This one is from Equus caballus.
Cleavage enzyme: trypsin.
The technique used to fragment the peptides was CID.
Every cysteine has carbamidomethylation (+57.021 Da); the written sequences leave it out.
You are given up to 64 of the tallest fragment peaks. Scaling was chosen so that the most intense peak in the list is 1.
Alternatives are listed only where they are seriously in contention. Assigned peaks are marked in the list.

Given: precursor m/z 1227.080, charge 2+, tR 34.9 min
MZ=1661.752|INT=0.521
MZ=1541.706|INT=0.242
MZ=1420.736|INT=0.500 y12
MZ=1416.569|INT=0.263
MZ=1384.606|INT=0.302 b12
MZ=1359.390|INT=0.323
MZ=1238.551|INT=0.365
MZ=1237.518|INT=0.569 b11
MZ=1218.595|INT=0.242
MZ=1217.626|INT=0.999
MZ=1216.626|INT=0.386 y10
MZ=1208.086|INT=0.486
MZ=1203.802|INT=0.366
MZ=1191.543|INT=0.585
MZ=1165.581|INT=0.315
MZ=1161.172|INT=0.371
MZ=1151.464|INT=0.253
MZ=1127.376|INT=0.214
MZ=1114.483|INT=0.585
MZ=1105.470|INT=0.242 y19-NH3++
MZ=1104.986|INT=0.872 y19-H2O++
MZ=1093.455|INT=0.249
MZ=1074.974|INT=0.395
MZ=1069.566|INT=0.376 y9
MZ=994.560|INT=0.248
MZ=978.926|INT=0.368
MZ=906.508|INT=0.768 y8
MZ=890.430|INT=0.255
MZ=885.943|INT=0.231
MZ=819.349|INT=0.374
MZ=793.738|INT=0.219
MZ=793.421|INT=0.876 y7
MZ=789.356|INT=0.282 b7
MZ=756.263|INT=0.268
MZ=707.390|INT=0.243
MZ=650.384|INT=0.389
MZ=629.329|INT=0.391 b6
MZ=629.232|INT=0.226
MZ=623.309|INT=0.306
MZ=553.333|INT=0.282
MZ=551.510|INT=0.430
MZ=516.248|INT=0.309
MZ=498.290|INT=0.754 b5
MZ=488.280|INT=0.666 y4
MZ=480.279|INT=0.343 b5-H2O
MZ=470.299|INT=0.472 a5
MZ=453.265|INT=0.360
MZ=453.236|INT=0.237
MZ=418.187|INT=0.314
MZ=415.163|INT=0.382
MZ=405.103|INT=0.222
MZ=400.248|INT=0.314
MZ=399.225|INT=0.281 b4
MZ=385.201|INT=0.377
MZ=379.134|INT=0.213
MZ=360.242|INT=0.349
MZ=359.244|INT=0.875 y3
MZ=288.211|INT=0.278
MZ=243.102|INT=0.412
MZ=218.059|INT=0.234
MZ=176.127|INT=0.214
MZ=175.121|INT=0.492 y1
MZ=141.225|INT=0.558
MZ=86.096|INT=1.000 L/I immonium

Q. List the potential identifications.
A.
#1 LLGDVMCEDGFFYLSFAEALR | 99%

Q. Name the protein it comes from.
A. L-amino-acid oxidase (IL4I1, A0A5F5PJ15), residues 250 to 270.